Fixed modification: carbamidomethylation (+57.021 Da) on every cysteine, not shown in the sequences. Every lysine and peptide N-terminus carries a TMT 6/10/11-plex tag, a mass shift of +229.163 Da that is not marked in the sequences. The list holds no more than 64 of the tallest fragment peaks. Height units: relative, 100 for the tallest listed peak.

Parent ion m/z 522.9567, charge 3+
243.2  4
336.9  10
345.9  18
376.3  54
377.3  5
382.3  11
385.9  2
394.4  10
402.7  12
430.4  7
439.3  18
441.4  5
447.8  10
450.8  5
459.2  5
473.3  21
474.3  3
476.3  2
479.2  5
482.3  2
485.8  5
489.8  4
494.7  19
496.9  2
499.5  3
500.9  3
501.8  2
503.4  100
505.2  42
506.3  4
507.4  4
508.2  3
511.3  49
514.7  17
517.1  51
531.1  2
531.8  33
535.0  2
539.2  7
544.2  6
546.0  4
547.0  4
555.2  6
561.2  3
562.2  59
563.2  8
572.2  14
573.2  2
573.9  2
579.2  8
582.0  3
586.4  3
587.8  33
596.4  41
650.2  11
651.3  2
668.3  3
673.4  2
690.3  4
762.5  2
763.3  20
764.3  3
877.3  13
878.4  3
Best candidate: FGTDLNQGEK (very high)
Modified residues: only the fixed ones | Molecular formula: C63[13C]8H113N15[15N]2O22 | Bond coverage: 6 of 9 | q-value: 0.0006 | From protein: Striatin-4 (Strn4, P58404) | Location: 137-146 | Taxon: Mus musculus | Precursor neutral mass: 1565.848 Da | Stretches of unproven order: F1-D4
Ion assignments:
243.2  4 "?"
336.9  10 "?"
345.9  18 "y4^2"
376.3  54 "y1"
377.3  5 "y1 M+1"
382.3  11 "b5^2"
385.9  2 "?"
394.4  10 "?"
402.7  12 "y5^2"
430.4  7 "?"
439.3  18 "b6^2"
441.4  5 "?"
447.8  10 "?"
450.8  5 "?"
459.2  5 "y6^2"
473.3  21 "?"
474.3  3 "?"
476.3  2 "?"
479.2  5 "?"
482.3  2 "?"
485.8  5 "?"
489.8  4 "?"
494.7  19 "?"
496.9  2 "?"
499.5  3 "?"
500.9  3 "?"
501.8  2 "?"
503.4  100 "b7^2"
505.2  42 "y2"
506.3  4 "y2 M+1"
507.4  4 "?"
508.2  3 "?"
511.3  49 "?"
514.7  17 "?"
517.1  51 "?"
531.1  2 "?"
531.8  33 "b8^2"
535.0  2 "?"
539.2  7 "?"
544.2  6 "y3-H2O"
546.0  4 "?"
547.0  4 "?"
555.2  6 "?"
561.2  3 "?"
562.2  59 "y3"
563.2  8 "y3 M+1"
572.2  14 "?"
573.2  2 "?"
573.9  2 "?"
579.2  8 "?"
582.0  3 "?"
586.4  3 "?"
587.8  33 "?"
596.4  41 "b9^2"
650.2  11 "b4"
651.3  2 "b4 M+1"
668.3  3 "?"
673.4  2 "?"
690.3  4 "y4"
762.5  2 "?"
763.3  20 "b5"
764.3  3 "b5 M+1"
877.3  13 "b6"
878.4  3 "b6 M+1"

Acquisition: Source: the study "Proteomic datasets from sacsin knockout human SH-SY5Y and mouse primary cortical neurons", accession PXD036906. Sample origin: Mus musculus. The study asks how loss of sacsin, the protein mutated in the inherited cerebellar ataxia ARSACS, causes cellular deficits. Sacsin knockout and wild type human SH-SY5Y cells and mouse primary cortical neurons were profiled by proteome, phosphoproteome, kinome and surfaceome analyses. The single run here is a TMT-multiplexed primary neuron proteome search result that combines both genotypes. Cleavage enzyme: trypsin. The spectra were recorded with CID fragmentation. Fragment m/z values are accurate only to about 0.5.